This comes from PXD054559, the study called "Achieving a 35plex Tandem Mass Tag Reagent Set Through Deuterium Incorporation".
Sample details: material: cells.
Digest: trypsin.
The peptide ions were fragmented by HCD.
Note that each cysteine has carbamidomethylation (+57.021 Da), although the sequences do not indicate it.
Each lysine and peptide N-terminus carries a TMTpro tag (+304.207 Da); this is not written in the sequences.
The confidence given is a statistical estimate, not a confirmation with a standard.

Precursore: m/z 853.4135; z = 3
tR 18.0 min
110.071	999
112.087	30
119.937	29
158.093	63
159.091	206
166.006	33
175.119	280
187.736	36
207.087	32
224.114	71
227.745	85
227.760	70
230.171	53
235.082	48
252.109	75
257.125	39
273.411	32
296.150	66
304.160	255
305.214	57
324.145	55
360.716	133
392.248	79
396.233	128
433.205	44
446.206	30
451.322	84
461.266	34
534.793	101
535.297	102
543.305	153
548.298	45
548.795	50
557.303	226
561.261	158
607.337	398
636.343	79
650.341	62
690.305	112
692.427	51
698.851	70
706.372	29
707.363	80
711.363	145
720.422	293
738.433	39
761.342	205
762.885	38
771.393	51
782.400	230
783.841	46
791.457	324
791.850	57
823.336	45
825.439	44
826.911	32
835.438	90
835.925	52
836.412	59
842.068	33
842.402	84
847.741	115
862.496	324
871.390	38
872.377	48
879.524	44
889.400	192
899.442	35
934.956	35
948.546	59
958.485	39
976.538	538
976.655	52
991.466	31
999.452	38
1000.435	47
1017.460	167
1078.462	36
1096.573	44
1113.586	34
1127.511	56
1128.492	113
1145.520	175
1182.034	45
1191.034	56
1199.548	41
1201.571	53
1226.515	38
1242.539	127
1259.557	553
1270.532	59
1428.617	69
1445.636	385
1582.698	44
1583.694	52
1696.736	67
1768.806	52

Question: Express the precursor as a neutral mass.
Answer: 2557.219 Da, the result of (m/z minus 1.00728) times 3.

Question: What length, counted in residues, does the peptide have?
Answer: The peptide has 19 residues.

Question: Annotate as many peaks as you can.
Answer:
175.12 → y1+
304.16 → y2+
433.21 → y3+
561.26 → y4+
690.31 → y5+
761.34 → y6+
889.40 → y7+
1017.46 → y8+
1145.52 → y9+
1259.56 → y10+
1445.64 → y11+
1582.70 → y12+
791.85 → y12++
1696.74 → y13+
392.25 → b1+
607.34 → b3+
720.42 → b4+
791.46 → b5+
862.50 → b6+
976.54 → b7+
1113.59 → b8+
557.30 → b8++
650.34 → b9++
707.36 → b10++
771.39 → b11++
899.44 → b13++
158.09 → y1-NH3+
871.39 → y7-H2O+
872.38 → y7-NH3+
999.45 → y8-H2O+
1000.44 → y8-NH3+
1127.51 → y9-H2O+
1128.49 → y9-NH3+
1242.54 → y10-NH3+
1428.62 → y11-NH3+
461.27 → b2-H2O+
1096.57 → b8-NH3+
548.30 → b8-H2O++
548.80 → b8-NH3++
698.85 → b10-NH3++
762.89 → b11-NH3++
826.91 → b12-NH3++
692.43 → a4+
948.55 → a7+
847.74 → prec-NH3+++
224.11 → NH-CO internal
252.11 → NH internal
257.13 → QQ internal
296.15 → HW-CO internal
324.15 → HW internal
110.07 → H immonium
112.09 → R-NH3 immonium
159.09 → W immonium
305.21 → whole tag
1583.69 → y12+ 13C

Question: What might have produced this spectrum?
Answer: SSQLAANHWNQQQAEQEER, probability 0.99

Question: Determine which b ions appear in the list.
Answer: b1, b3, b4, b5, b6, b7, b8, b9, b10, b11 and b13.

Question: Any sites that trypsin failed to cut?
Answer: No, none.

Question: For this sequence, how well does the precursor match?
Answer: Expected m/z 853.4150; deviation -1.7 ppm.

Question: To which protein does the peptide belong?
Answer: Regulator of nonsense transcripts 2 (UPF2, Q9HAU5), residues 1191 to 1209.